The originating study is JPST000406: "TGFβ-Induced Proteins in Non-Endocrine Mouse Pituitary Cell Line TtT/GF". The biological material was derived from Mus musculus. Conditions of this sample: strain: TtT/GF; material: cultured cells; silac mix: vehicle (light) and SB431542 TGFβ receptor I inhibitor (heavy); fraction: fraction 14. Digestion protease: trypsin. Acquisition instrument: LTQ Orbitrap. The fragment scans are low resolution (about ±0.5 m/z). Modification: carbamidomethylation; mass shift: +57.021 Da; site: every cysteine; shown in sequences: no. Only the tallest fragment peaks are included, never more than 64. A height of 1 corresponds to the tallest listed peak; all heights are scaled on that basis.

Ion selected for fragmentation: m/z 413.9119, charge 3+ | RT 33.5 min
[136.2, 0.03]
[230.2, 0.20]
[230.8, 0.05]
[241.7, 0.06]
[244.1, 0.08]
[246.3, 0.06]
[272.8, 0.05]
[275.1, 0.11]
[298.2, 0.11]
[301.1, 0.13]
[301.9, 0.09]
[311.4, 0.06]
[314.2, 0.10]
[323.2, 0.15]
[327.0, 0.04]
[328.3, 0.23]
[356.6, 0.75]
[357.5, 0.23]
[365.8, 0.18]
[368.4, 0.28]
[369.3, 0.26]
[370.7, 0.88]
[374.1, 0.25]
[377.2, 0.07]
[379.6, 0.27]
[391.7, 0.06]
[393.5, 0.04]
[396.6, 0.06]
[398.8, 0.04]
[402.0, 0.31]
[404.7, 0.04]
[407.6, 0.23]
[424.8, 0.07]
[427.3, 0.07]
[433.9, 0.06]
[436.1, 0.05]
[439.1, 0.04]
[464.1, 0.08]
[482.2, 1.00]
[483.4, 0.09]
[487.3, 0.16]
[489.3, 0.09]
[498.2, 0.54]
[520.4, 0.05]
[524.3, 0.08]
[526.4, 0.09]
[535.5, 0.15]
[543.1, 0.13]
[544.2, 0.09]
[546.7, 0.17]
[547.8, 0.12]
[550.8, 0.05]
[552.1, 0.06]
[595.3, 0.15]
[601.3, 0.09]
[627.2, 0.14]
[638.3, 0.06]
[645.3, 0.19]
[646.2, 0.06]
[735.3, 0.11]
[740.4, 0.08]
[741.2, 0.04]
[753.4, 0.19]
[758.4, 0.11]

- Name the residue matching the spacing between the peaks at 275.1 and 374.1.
  The gap equals 99.0 and corresponds to valine (V), which has a residue mass of 99.1.

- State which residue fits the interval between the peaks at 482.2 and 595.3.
  A difference of 113.1 is observed; it matches leucine or isoleucine (L/I), residue mass 113.1.

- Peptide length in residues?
  Residues: 11.

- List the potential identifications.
  HHVLGTIITDK[Label:13C(6)] [99%]

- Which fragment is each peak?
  {"y4++": 241.7, "b4++": 244.1, "b5++": 272.8, "b2": 275.1, "y5++": 298.2, "b6-H2O++": 314.2, "b6++": 323.2, "y10+++ or y7-H2O++": 368.4, "b7-H2O++": 370.7, "b3": 374.1, "y7++": 377.2, "b7++": 379.6, "y8-H2O++": 424.8, "y8++": 433.9, "y4": 482.2, "b4 or b9++": 487.3, "b10-H2O++": 535.5, "y5": 595.3, "b6": 645.3, "b6 M+1": 646.2, "y7": 753.4, "b7": 758.4}